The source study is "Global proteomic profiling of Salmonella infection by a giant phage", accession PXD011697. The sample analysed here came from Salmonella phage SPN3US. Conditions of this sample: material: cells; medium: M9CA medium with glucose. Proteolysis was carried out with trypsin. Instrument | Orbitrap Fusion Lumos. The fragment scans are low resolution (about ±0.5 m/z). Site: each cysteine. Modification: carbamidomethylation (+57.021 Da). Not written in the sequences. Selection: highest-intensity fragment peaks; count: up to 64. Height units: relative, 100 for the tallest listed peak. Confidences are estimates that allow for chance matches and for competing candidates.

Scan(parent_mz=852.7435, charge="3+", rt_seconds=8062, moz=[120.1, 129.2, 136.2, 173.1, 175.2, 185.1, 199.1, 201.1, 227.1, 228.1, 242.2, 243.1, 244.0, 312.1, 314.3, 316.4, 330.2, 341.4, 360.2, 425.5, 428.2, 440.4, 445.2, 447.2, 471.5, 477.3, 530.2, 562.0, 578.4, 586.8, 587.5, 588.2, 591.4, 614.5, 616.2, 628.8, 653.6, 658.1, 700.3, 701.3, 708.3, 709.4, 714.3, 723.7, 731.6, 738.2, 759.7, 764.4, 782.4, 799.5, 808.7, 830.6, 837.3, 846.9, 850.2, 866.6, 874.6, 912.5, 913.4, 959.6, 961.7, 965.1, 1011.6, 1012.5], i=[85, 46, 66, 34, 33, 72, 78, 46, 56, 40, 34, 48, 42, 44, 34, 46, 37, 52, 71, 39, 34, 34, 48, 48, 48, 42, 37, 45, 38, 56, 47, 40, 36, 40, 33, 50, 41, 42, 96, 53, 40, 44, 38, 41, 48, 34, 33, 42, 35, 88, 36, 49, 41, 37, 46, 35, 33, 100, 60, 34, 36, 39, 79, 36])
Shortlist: {"FCEGDVEYDDNTVVIVLNLGQR at M+1": 0.90}
Calculated mass: 2554.2010 Da | Observed mass: 2555.209 Da (M+1 peak) | Order not fixed by the main ion series: F1-V6, Y8-T12, L17-L19, G20-Q21
Ion assignments: 120.1: F immonium | 136.2: Y immonium | 175.2: y1 | 360.2: y3 | 700.3: y6 | 701.3: y6 isotope | 708.3: b6 | 723.7: b12^2+ | 799.5: y7 | 837.3: b7 | 912.5: y8 | 913.4: y8 isotope | 1011.6: y9 | 1012.5: y9 isotope